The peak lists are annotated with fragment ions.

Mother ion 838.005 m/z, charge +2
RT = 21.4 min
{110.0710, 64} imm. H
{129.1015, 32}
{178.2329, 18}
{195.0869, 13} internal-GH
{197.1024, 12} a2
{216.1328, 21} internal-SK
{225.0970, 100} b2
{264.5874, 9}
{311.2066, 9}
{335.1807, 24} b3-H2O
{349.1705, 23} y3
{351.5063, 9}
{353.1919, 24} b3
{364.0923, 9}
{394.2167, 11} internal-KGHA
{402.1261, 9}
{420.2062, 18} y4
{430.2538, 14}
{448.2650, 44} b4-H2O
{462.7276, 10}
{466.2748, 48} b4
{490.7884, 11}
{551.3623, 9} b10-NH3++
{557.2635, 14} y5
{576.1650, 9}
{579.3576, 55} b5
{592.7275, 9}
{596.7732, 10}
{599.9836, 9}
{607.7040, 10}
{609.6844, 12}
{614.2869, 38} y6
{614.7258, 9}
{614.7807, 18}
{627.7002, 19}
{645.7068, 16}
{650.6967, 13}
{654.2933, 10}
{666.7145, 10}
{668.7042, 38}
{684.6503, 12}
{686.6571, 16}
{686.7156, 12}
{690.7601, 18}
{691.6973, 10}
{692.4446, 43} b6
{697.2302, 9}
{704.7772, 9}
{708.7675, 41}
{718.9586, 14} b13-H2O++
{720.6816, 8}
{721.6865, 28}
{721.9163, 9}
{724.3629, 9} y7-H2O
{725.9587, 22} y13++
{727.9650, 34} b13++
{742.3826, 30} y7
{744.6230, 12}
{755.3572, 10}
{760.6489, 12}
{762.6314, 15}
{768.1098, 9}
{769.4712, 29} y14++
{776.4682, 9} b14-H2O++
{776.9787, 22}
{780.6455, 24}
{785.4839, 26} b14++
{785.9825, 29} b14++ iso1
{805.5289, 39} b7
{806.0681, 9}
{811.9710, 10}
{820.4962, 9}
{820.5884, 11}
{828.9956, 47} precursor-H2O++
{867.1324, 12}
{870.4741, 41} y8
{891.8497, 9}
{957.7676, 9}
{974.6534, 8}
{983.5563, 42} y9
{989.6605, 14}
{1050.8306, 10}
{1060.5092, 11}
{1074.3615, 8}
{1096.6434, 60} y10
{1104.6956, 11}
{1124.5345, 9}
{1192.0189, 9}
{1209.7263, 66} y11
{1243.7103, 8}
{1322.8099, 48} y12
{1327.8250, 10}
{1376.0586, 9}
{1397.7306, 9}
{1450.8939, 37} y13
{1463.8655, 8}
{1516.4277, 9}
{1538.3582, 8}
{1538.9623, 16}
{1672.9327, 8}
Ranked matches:
#1 HSKIIIIKKGHAKDS	99%
Modified residues: none
Chemical formula: C75H131N23O20
Monoisotopic mass: 1673.9941 Da
Share of listed intensity explained: 58%
Cleavages seen: 14 of 14
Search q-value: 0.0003
Protein match: Insulin-like growth factor-binding protein 3 (IGFBP3, P17936)
Residues: 169-183
Protein's organism: Homo sapiens
Neutral mass: 1673.995 Da
Order taken from the database: none

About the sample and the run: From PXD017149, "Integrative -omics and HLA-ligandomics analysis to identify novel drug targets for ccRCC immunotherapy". The sample is from Homo sapiens. Conditions of this sample: material: tumor tissue; clinical group: clear cell renal cell carcinoma; extract: HLA class II peptides (Tü39 and L243 immunoprecipitation). The analysis was done without digesting the sample with a protease. Instrument used: LTQ Orbitrap. Fragmentation used: HCD.